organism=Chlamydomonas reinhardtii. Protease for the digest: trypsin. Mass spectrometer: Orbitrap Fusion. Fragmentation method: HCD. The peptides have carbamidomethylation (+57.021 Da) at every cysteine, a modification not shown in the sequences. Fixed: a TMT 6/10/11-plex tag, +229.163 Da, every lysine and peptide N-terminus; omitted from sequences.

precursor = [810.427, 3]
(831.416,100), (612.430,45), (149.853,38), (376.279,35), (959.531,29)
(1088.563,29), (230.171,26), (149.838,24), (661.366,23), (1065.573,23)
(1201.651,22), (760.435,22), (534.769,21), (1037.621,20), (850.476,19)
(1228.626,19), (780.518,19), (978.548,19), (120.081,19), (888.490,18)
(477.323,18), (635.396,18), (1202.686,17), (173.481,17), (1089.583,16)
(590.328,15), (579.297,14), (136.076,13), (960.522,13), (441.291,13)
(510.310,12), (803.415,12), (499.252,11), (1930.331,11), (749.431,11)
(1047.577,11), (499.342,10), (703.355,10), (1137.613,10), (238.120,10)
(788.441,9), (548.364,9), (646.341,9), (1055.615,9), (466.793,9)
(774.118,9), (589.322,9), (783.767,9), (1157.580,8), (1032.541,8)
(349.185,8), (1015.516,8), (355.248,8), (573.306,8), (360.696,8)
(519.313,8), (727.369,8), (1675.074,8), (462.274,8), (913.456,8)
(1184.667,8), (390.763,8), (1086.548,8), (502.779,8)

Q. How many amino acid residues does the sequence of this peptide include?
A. Residues: 23.

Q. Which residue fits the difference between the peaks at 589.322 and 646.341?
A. Taking the difference yields 57.019, in agreement with glycine (G), residue mass 57.021.

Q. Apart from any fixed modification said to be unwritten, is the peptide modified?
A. Modifications to report: none.

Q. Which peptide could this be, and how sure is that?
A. SQSGGGQPSAAALEAQVAQLSSR - 99%

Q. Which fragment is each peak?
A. 230.171 intact tag; 349.185 y3; 462.274 y4; 573.306 y5-NH3; 589.322 b4; 590.328 y5; 646.341 b5; 661.366 y6; 703.355 b6; 760.435 y7; 831.416 b7; 888.490 y8; 959.531 y9; 1015.516 b9; 1086.548 b10; 1088.563 y10; 1157.580 b11; 1201.651 y11; 1228.626 b12

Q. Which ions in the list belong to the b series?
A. b4, b5, b6, b7, b9, b10, b11 and b12.